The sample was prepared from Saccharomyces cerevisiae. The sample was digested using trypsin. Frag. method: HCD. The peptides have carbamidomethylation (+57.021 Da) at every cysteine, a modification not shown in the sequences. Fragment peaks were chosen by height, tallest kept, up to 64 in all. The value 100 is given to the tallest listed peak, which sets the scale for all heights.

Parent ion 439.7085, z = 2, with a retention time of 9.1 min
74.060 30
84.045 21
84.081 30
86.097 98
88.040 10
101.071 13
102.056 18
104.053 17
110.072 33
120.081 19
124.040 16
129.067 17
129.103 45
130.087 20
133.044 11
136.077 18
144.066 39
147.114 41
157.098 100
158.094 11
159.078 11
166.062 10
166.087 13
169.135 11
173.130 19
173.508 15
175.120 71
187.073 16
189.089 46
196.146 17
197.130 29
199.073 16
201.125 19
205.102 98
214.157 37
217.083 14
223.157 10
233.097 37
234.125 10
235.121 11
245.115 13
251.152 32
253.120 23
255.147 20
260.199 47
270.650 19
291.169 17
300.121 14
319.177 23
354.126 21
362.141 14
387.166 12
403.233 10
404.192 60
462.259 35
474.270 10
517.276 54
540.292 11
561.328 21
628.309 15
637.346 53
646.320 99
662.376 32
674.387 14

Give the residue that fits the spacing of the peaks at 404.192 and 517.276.
A difference of 113.084 is observed; it matches leucine or isoleucine (L/I), residue mass 113.084.

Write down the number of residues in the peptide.
8 amino acid residues.

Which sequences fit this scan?
1) TMEIGGDR	very high, 99%

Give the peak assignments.
74.060 a1 | 84.045 imm E-H2O | 86.097 imm L/I | 88.040 imm D | 102.056 imm E | 104.053 imm M | 158.094 y1-NH3 | 175.120 y1 | 205.102 a2 | 233.097 b2 | 362.141 b3 | 387.166 y4-NH3 | 404.192 y4 | 517.276 y5 | 628.309 y6-H2O | 646.320 y6

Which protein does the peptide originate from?
T-complex protein 1 subunit theta (CCT8, P47079), residues 360 to 367.

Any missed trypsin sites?
No missed sites.

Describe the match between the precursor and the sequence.
Using the theoretical m/z of 439.7055, one obtains an error of +6.9 ppm.